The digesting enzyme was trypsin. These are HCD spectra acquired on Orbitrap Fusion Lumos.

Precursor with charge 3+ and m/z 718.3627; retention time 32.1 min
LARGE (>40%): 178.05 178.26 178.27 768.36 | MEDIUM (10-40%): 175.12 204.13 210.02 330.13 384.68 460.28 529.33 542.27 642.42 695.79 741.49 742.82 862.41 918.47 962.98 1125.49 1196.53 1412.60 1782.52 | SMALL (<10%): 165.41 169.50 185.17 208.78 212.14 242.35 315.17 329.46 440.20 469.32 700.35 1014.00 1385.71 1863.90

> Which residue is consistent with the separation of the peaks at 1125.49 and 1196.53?
They sit 71.04 apart, and that matches alanine (A) (residue mass 71.04).

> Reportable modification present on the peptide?
No, there is none to report.

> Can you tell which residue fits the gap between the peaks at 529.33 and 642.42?
The distance between the peaks is 113.09, which fits the residue mass of leucine or isoleucine (L/I), 113.08.

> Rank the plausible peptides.
KTSLVIVESADNQPETHER
Estimated confidence: confident

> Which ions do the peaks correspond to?
175.12: y1 | 542.27: y4 | 768.36: y6 | 384.68: y6²⁺ | 1125.49: y9 | 1196.53: y10 | 1412.60: y12 | 862.41: y15²⁺ | 529.33: b5 | 642.42: b6 | 741.49: b7 | 1385.71: b13 | 440.20: y7-NH3²⁺ | 212.14: b2-H2O

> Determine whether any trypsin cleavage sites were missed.
1 left uncut: after K1.

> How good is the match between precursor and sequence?
With a calculated m/z of 718.3660, the error comes to -4.5 ppm.

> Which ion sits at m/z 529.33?
At m/z 529.33 the ion is b5, which denotes the first 5 residues (KTSLV), charge 1+.